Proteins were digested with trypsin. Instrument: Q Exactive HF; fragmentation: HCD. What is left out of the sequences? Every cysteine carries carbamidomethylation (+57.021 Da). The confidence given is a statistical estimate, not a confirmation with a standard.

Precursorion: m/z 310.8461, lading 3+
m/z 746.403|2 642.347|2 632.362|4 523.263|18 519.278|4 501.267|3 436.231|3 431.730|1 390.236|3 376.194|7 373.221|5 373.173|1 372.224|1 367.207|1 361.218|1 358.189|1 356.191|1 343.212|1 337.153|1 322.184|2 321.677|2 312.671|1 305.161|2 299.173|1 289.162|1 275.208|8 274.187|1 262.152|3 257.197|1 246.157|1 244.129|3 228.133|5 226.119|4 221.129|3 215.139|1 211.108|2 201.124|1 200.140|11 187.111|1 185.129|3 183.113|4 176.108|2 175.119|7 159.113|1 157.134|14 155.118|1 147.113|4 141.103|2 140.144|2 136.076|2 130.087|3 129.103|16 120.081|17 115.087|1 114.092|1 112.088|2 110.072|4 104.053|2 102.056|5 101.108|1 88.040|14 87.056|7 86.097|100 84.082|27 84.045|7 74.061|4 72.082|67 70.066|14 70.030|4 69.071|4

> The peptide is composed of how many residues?
8 residues in total.

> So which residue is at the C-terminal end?
K = lysine.

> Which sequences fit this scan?
AINLEDKK (confidence 99%)

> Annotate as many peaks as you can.
- y1, 147.113
- y1++, 74.061
- y2, 275.208
- y3, 390.236
- y4, 519.278
- y5, 632.362
- y6, 746.403
- b2, 185.129
- b3, 299.173
- y1-H2O, 129.103
- y1-NH3, 130.087
- y2-H2O, 257.197
- y3-H2O, 372.224
- y4-H2O, 501.267
- a2, 157.134
- int EDK, 373.173
- immonium E-H2O, 84.045
- immonium K-NH3, 84.082
- immonium L/I, 86.097
- immonium N, 87.056
- immonium D, 88.040
- immonium K, 101.108
- immonium E, 102.056

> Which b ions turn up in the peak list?
b2 and b3.

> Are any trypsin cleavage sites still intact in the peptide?
1, C-terminal to K7.

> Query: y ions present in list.
y1, y2, y3, y4, y5 and y6.

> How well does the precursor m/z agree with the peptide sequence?
Theoretical m/z = 310.8467, thus error = -1.9 ppm.